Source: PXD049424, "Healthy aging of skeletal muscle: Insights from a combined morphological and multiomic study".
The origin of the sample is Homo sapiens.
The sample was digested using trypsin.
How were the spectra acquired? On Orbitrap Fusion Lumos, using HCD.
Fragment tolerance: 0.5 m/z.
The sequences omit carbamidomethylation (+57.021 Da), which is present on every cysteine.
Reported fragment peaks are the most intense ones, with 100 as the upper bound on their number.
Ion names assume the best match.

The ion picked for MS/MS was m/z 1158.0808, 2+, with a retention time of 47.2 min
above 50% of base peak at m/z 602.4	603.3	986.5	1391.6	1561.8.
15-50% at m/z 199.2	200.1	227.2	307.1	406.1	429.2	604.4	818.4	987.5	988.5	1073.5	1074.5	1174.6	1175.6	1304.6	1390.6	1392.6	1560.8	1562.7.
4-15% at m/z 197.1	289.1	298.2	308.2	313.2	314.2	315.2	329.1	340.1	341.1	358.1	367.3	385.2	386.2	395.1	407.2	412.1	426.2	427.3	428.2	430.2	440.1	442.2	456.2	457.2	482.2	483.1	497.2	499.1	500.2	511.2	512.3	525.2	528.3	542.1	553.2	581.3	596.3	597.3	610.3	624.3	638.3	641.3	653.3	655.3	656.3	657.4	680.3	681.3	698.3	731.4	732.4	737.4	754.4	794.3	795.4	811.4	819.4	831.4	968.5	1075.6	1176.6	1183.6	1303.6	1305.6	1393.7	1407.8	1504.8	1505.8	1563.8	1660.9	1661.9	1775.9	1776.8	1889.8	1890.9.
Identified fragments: no ion series assigned
Top candidate: unidentified
Neutral mass: 2314.147 Da